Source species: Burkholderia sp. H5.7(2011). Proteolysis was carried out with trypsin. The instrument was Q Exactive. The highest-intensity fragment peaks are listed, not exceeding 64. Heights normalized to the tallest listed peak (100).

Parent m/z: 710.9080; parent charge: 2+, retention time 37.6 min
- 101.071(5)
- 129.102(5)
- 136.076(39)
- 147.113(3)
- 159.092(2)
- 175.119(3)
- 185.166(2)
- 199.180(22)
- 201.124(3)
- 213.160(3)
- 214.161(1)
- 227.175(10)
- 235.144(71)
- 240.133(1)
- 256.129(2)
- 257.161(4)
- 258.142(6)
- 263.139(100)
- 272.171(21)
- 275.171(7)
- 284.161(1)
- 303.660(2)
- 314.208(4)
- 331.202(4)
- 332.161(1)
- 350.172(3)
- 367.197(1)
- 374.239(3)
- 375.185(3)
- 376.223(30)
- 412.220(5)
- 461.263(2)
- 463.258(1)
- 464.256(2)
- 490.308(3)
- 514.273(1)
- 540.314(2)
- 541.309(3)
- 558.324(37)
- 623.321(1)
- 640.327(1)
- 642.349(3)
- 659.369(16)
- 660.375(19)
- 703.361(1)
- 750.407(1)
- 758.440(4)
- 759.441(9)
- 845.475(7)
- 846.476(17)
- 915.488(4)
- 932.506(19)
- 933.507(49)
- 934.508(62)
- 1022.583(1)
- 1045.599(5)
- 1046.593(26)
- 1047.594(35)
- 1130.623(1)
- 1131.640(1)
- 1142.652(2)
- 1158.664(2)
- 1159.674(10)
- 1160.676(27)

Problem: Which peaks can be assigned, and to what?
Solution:
147.113,y1 +K
275.171,y2 +Q
374.239,y3 +V
558.324,y5 +PS
659.369,y6 +T
758.440,y7 +V
845.475,y8 +S
932.506,y9 +S
1158.664,y11 +II
263.139,b2 +YV
376.223,b3 +I
129.102,y1-H2O
257.161,y2-H2O
258.142,y2-NH3
540.314,y5-H2O
642.349,y6-NH3
235.144,a2
185.166,int VI-CO
199.180,int II-CO
201.124,int IS
213.160,int VI
227.175,int II
284.161,int PSV
314.208,int IIS
375.185,int SSVT
412.220,int PSVQ
101.071,imm Q
136.076,imm Y

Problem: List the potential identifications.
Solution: {"YVIISSVTPSVQK": 0.99}

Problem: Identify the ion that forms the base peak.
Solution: At m/z 263.139: b2, corresponding to the first 2 residues (YV), charge 1+.

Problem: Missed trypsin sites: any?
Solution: None present.

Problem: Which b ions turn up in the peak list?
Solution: b2 and b3.